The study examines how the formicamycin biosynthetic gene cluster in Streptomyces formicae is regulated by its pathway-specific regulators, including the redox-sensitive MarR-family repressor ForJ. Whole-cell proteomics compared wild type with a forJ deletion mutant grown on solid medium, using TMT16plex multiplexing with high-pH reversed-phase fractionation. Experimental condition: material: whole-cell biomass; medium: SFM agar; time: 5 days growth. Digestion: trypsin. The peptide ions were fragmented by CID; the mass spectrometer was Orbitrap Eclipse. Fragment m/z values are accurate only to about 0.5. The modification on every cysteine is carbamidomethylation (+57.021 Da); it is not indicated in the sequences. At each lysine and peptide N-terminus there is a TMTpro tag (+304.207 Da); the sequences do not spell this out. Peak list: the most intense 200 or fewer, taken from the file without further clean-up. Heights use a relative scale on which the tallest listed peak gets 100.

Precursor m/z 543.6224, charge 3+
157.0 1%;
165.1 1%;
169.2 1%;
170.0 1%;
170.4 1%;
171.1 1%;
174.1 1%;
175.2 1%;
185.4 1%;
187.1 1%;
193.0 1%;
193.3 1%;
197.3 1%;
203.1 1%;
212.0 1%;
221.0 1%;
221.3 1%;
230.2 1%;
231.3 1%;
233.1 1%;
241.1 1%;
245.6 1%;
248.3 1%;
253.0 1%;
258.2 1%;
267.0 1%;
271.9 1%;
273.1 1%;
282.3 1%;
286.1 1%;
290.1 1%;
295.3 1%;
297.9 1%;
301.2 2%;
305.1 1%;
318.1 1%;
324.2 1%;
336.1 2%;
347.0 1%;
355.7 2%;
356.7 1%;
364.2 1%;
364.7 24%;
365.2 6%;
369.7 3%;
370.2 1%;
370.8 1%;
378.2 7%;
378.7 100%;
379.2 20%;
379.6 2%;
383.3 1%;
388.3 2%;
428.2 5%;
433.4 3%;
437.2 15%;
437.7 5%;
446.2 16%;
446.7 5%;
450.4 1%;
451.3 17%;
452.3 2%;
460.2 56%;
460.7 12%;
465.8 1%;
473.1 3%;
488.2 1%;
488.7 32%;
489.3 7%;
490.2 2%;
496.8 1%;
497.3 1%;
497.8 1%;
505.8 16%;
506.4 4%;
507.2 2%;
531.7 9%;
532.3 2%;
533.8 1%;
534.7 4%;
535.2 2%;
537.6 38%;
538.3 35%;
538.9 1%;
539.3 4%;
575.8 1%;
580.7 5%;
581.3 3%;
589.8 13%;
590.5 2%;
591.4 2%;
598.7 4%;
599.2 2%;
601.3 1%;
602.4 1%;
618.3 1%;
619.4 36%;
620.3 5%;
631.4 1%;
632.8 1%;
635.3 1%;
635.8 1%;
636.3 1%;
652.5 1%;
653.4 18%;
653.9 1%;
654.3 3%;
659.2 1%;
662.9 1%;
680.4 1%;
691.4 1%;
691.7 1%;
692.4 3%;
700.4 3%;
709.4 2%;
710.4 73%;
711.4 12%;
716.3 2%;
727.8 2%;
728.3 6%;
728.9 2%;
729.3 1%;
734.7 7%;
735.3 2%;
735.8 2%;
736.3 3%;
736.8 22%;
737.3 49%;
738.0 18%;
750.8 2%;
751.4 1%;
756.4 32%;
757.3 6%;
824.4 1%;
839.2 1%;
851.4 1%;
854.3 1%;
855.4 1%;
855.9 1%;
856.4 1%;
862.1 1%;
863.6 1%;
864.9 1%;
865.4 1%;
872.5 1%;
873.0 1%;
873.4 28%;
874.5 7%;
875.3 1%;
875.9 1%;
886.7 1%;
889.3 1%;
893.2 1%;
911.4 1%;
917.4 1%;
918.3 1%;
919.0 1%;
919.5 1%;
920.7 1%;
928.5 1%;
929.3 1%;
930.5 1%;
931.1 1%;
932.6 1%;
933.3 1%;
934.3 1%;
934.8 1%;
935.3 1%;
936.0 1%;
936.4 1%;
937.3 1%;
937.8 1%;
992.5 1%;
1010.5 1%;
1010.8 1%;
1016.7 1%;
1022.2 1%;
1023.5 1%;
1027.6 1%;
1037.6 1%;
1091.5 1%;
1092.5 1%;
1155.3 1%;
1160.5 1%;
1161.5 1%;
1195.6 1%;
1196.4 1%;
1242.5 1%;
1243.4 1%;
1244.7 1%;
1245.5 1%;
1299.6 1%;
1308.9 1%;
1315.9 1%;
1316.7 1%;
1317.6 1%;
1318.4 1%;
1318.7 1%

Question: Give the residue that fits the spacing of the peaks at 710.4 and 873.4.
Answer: The peaks are 163.0 apart, matching tyrosine (Y) with residue mass 163.1.

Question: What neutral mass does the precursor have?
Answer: Mass (neutral) 1627.845 Da, computed as (m/z − 1.00728) × 3.

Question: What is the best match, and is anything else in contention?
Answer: QGEHYGDSK, 99%

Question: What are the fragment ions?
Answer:
mz,ion
355.7,y4++
369.7,b4-H2O++
378.7,b4++
428.2,y5-H2O++
437.2,y5++
451.3,y1
452.3,y1 isotope
460.2,b5++
488.7,b6++
505.8,y6++
537.6,precursor-H2O+++
538.3,y2
580.7,b8-H2O++
589.8,b8++ or y8-H2O++
598.7,y8++
619.4,b3
620.3,b3 isotope
653.4,y3
692.4,y4-H2O
710.4,y4
711.4,y4 isotope
756.4,b4
757.3,b4 isotope
873.4,y5
874.5,y5 isotope

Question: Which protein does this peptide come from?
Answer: Cytochrome (KY5_6931, A0A291QJP6), residues 696 to 704.

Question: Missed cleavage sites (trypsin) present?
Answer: No missed sites.

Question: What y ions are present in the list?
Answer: y1, y2, y3, y4, y5, y6 and y8.

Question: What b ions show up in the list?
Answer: b3, b4, b5 and b6.